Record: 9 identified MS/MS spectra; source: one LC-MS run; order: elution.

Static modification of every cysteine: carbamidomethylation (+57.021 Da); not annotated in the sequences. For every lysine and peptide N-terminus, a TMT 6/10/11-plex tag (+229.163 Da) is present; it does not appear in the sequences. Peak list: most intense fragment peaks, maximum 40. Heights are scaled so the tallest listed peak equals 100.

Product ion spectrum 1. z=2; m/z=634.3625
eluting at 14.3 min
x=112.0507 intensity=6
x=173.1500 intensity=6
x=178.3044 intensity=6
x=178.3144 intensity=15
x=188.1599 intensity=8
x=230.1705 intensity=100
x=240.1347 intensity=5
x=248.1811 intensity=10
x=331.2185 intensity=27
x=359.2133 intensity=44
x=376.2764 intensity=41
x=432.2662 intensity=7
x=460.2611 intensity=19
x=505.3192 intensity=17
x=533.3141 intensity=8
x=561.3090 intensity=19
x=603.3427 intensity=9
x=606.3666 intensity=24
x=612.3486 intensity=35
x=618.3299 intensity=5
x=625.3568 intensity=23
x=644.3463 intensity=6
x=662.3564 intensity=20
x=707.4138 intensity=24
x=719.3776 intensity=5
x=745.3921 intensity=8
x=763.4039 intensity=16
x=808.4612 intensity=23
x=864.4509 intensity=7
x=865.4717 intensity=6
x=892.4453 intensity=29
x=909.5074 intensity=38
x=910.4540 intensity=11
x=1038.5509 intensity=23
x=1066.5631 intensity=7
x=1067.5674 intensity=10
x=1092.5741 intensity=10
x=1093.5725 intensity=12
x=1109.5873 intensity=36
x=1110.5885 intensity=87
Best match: ETTTTEK
Conf.: firm
Lower-ranked matches: none
Stretches of unproven order: none
Fragment annotation: 376.2764 y1, 505.3192 y2, 606.3666 y3, 707.4138 y4, 808.4612 y5, 909.5074 y6, 359.2133 b1, 460.2611 b2, 561.3090 b3, 662.3564 b4, 763.4039 b5, 892.4453 b6, 644.3463 b4-H2O, 745.3921 b5-H2O, 331.2185 a1, 432.2662 a2, 533.3141 a3, 864.4509 a6, 625.3568 precursor-H2O++, 230.1705 whole tag

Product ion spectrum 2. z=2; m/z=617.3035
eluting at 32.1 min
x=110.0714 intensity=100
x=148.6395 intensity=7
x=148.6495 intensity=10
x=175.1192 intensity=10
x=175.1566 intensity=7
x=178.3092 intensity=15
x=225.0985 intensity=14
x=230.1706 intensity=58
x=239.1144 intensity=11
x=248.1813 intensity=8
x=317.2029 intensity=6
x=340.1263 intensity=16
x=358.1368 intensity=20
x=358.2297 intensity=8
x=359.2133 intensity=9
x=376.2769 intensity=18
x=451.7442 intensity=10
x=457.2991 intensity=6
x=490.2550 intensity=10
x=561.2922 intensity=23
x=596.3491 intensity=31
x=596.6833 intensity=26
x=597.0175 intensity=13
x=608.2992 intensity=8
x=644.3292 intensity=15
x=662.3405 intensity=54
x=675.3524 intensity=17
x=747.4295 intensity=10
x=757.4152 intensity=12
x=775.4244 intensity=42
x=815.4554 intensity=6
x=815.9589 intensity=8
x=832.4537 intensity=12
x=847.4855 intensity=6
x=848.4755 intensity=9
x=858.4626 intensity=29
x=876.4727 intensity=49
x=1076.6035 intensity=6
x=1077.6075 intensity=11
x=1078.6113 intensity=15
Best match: EMATLTHSD
Conf.: firm
Lower-ranked matches: none
Stretches of unproven order: H7-D9
Fragment annotation: 358.1368 y3, 359.2133 b1, 490.2550 b2, 561.2922 b3, 662.3405 b4, 775.4244 b5, 876.4727 b6, 340.1263 y3-H2O, 644.3292 b4-H2O, 757.4152 b5-H2O, 858.4626 b6-H2O, 747.4295 a5, 848.4755 a6, 608.2992 precursor-H2O++, 225.0985 internal-HS, 239.1144 internal-TH, 110.0714 Imm-H, 230.1706 whole tag

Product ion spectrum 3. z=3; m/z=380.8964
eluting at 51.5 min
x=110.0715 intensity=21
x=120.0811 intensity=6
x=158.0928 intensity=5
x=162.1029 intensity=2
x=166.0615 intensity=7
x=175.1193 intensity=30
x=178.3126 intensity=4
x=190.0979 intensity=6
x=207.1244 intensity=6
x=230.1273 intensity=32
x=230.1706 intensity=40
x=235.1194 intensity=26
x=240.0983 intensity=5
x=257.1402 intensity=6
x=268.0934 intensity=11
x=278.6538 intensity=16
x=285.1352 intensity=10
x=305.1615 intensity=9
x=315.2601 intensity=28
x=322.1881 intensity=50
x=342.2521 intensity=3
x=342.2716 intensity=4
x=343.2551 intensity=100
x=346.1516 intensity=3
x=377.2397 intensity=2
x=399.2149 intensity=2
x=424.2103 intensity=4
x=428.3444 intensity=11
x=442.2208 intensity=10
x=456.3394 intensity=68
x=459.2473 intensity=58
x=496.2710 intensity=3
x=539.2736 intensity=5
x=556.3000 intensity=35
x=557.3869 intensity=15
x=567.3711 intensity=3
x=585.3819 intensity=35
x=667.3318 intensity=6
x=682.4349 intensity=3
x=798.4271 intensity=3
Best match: LLEPHFR
Conf.: firm
Lower-ranked matches: none
Stretches of unproven order: none
Fragment annotation: 175.1193 y1, 322.1881 y2, 459.2473 y3, 230.1273 y3++, 556.3000 y4, 278.6538 y4++, 798.4271 y6, 343.2551 b1, 456.3394 b2, 585.3819 b3, 682.4349 b4, 158.0928 y1-NH3, 305.1615 y2-NH3, 442.2208 y3-NH3, 539.2736 y4-NH3, 667.3318 y5-H2O, 567.3711 b3-H2O, 315.2601 a1, 428.3444 a2, 557.3869 a3, 207.1244 internal-PH-CO, 235.1194 internal-PH, 257.1402 internal-HF-CO, 285.1352 internal-HF, 110.0715 Imm-H, 120.0811 Imm-F, 230.1706 whole tag

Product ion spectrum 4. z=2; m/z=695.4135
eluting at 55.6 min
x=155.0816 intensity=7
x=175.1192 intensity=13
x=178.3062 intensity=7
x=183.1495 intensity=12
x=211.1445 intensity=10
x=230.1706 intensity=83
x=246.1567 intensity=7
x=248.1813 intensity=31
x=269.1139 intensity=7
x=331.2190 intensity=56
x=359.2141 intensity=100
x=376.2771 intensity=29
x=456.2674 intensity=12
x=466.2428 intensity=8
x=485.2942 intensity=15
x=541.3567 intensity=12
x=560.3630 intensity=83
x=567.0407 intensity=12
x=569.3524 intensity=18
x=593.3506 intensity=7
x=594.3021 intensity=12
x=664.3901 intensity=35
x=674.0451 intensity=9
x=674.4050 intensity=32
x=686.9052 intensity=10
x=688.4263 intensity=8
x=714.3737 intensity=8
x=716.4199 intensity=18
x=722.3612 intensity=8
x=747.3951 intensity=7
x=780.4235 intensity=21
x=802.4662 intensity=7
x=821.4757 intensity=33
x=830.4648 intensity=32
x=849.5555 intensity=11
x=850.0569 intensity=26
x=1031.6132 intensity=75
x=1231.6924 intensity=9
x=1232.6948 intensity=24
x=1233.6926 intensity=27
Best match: EPIFNPSK
Conf.: firm
Lower-ranked matches: none
Stretches of unproven order: P6-S7
Fragment annotation: 376.2771 y1, 560.3630 y3, 674.4050 y4, 821.4757 y5, 1031.6132 y7, 359.2141 b1, 456.2674 b2, 569.3524 b3, 716.4199 b4, 830.4648 b5, 331.2190 a1, 541.3567 a3, 688.4263 a4, 802.4662 a5, 686.9052 precursor-NH3++, 183.1495 internal-PI-CO, 211.1445 internal-PI, 230.1706 whole tag

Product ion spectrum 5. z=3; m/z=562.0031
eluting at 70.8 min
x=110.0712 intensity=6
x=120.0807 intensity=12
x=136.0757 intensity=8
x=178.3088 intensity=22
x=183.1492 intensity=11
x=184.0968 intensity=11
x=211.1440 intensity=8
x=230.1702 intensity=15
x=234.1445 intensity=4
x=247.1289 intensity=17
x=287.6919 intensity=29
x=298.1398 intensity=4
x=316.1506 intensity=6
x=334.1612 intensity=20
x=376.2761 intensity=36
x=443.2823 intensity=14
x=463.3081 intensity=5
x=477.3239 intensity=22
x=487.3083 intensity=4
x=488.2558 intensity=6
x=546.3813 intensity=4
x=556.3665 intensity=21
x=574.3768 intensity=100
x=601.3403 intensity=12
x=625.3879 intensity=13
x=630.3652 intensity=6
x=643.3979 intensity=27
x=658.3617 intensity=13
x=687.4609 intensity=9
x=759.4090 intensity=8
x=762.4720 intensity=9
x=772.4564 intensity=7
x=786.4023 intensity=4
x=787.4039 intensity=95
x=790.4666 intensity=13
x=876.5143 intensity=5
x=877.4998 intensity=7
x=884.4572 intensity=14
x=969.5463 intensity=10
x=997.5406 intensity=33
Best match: EELGEPIIPTK
Conf.: firm
Lower-ranked matches: none
Stretches of unproven order: E1-E2
Fragment annotation: 376.2761 y1, 477.3239 y2, 574.3768 y3, 287.6919 y3++, 687.4609 y4, 488.2558 b2, 601.3403 b3, 658.3617 b4, 787.4039 b5, 884.4572 b6, 997.5406 b7, 556.3665 y3-H2O, 630.3652 a4, 759.4090 a5, 969.5463 a7, 183.1492 internal-PI-CO, 211.1440 internal-PI, 230.1702 whole tag

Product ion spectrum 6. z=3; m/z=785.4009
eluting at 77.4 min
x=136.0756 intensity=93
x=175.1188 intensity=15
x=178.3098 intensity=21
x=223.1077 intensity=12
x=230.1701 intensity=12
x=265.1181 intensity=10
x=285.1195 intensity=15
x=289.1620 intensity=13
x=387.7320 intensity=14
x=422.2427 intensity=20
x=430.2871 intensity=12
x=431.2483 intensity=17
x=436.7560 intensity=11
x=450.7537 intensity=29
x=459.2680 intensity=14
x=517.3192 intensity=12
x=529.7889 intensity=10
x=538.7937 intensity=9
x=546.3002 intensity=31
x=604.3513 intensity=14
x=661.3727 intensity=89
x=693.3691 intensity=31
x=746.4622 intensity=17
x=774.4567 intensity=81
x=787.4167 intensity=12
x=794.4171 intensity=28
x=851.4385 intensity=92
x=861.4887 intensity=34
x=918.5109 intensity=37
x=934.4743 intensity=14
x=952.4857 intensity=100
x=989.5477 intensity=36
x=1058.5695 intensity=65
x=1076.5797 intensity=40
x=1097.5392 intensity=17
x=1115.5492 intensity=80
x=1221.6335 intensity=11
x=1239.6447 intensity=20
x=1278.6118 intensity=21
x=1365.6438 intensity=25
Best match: TVSSGISGASYYTGTFSAVNR
Conf.: firm
Lower-ranked matches: none
Stretches of unproven order: T1-V2, A18-V19
Fragment annotation: 175.1188 y1, 289.1620 y2, 459.2680 y4, 546.3002 y5, 693.3691 y6, 794.4171 y7, 851.4385 y8, 952.4857 y9, 1115.5492 y10, 1278.6118 y11, 1365.6438 y12, 430.2871 b2, 517.3192 b3, 604.3513 b4, 661.3727 b5, 774.4567 b6, 861.4887 b7, 918.5109 b8, 989.5477 b9, 1076.5797 b10, 1239.6447 b11, 934.4743 y9-H2O, 1097.5392 y10-H2O, 1058.5695 b10-H2O, 1221.6335 b11-H2O, 746.4622 a6, 265.1181 internal-YT, 136.0756 Imm-Y, 230.1701 whole tag

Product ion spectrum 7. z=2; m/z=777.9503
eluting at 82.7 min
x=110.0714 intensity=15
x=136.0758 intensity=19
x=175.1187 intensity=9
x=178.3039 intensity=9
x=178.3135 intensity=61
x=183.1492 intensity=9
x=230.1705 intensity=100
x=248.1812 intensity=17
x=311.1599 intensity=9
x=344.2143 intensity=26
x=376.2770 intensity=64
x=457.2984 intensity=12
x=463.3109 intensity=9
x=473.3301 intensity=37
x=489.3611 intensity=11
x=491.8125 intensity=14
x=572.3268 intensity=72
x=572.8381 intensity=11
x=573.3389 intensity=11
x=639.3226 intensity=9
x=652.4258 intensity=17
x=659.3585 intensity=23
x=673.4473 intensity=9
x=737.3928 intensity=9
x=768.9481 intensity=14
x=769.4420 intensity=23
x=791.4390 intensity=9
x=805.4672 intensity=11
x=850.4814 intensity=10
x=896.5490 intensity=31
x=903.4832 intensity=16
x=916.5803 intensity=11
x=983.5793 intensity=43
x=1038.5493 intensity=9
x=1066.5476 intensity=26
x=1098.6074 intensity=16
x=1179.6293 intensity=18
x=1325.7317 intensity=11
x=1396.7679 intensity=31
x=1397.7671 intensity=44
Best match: NLDSPFYIK
Conf.: firm
Lower-ranked matches: none
Stretches of unproven order: P5-F6
Fragment annotation: 376.2770 y1, 489.3611 y2, 652.4258 y3, 896.5490 y5, 983.5793 y6, 1098.6074 y7, 344.2143 b1, 457.2984 b2, 572.3268 b3, 659.3585 b4, 903.4832 b6, 1066.5476 b7, 1179.6293 b8, 1038.5493 a7, 768.9481 precursor-H2O++, 769.4420 precursor-NH3++, 136.0758 Imm-Y, 230.1705 whole tag

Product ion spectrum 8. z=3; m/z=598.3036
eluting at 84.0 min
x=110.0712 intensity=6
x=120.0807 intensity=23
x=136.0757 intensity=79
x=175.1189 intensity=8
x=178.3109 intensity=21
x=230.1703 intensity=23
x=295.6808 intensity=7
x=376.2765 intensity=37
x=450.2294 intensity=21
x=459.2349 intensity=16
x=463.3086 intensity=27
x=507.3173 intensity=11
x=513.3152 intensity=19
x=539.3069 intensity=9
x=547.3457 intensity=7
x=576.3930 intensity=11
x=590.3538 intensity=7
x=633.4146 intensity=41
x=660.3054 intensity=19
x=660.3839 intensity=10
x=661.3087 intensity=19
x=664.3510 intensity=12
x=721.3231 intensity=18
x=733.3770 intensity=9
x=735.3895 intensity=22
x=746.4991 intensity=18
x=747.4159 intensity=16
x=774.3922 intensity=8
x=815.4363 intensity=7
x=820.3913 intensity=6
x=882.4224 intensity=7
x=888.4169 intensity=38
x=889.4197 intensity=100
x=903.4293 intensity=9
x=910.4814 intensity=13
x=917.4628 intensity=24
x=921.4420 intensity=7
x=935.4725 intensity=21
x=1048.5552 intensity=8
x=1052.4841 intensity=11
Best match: MMNDVTFAM[Oxidation]MK
Conf.: good
Lower-ranked matches: none
Stretches of unproven order: M1-D4, F7-M9
Fragment annotation: 376.2765 y1, 507.3173 y2, 721.3231 b4, 820.3913 b5, 921.4420 b6, 590.3538 y3-CH4SO, 903.4293 b6-H2O, 120.0807 Imm-F, 230.1703 whole tag
Another precursor seems to contribute: AM[Oxidation]AVDTTILGLSK (3+), giving 463.3086 y2, 576.3930 y3, 633.4146 y4, 733.3770 b5, 746.4991 y5, 935.4725 b7, 1048.5552 b8

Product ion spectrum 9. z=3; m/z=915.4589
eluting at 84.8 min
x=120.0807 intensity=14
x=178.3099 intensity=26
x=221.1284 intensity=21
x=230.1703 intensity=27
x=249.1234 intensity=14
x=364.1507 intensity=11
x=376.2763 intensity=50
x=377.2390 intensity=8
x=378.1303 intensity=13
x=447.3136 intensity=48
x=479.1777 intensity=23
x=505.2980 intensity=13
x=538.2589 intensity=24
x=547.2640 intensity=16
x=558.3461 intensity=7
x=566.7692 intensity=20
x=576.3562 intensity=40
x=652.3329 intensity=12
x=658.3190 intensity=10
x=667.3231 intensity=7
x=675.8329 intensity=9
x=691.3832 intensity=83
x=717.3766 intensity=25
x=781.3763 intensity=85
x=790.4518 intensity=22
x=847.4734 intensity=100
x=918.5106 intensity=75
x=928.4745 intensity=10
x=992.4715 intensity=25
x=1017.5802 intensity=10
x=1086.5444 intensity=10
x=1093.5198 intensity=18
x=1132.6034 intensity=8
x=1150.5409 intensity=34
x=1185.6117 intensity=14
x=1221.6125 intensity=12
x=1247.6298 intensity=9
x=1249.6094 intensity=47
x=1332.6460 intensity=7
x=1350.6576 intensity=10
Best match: FQM[Oxidation]EPNTGVTFDDVAGVDEAK
Conf.: firm
Lower-ranked matches: none
Stretches of unproven order: P5-N6
Fragment annotation: 376.2763 y1, 447.3136 y2, 576.3562 y3, 691.3832 y4, 790.4518 y5, 847.4734 y6, 918.5106 y7, 1017.5802 y8, 1132.6034 y9, 1247.6298 y10, 377.2390 b1, 505.2980 b2, 652.3329 b3, 781.3763 b4, 992.4715 b6, 1093.5198 b7, 1150.5409 b8, 1249.6094 b9, 1350.6576 b10, 558.3461 y3-H2O, 717.3766 b4-CH4SO, 928.4745 b6-CH4SO, 1086.5444 b8-CH4SO, 1185.6117 b9-CH4SO, 1332.6460 b10-H2O, 1221.6125 a9, 221.1284 internal-TF-CO, 249.1234 internal-TF, 364.1507 internal-TFD, 378.1303 internal-FDD, 479.1777 internal-TFDD, 120.0807 Imm-F, 230.1703 whole tag

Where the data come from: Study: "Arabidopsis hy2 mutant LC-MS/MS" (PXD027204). Species sampled: Arabidopsis thaliana. Digestion of the proteins employed trypsin. Spectra were recorded on Orbitrap Fusion Lumos using HCD fragmentation.